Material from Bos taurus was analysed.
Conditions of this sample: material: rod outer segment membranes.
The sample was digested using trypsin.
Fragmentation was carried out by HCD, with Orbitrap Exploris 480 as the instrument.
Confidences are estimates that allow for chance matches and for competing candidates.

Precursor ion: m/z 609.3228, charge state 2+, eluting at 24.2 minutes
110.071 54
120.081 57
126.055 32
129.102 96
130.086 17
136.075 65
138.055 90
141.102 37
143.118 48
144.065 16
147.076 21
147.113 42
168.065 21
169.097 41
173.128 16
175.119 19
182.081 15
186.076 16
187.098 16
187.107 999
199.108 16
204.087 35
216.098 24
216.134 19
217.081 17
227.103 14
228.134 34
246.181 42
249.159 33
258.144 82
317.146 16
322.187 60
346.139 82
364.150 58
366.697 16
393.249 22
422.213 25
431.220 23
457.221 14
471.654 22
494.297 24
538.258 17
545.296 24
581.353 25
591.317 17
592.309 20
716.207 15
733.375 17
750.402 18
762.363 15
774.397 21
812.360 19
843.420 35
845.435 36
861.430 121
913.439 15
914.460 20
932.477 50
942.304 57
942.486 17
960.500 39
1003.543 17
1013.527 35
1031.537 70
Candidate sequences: {"VSKTETSQVAPA": 0.99}
Modifications: none
Elemental formula: C51H88N14O20
Theoretical neutral mass: 1216.6299 Da
Cleavages seen: 6 of 11
Protein match: Rhodopsin (RHO, P02699)
Location: 337-348
Organism: Bos taurus
Observed mass: 1216.631 Da
Specificity: one end was not made by the enzyme
Residues whose order the peaks leave open: V1-S2, K3-E5, T6-S7, P11-A12
Peak labels: 169.097 is b(2)-H2O; 187.107 is b(2); 216.098 is internal SQ; 216.134 is internal SK; 228.134 is internal QV; 258.144 is y(3); 317.146 is internal TSQ; 422.213 is b(8)-H2O(2+); 431.220 is b(8)(2+); 545.296 is b(5); 733.375 is b(7); 843.420 is b(8)-H2O; 861.430 is b(8); 942.486 is b(9)-H2O; 960.500 is b(9); 1003.543 is a(10); 1013.527 is b(10)-H2O; 1031.537 is b(10)